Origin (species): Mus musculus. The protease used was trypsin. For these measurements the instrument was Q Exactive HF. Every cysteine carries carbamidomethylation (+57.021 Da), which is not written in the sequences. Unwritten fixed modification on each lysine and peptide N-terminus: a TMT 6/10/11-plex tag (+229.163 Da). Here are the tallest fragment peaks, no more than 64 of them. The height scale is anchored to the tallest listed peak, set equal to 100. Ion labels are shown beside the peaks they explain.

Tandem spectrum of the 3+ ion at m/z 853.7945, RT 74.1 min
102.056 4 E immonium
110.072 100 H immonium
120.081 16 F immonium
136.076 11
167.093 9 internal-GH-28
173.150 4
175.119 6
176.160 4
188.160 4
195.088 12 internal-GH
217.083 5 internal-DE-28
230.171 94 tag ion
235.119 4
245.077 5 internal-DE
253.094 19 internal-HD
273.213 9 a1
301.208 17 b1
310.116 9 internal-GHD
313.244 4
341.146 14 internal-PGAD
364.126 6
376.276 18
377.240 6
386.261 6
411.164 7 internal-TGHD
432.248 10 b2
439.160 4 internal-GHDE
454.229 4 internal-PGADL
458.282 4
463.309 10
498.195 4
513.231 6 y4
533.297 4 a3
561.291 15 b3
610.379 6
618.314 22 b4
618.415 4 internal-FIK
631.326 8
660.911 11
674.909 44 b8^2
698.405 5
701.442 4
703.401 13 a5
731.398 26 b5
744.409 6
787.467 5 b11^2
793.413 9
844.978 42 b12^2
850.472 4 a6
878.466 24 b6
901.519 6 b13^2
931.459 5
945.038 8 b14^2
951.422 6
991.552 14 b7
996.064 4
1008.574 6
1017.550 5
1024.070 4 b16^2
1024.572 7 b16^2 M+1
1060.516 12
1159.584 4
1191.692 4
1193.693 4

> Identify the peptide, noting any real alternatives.
AMEGIFIKPGADLSTGHDEL (0.99)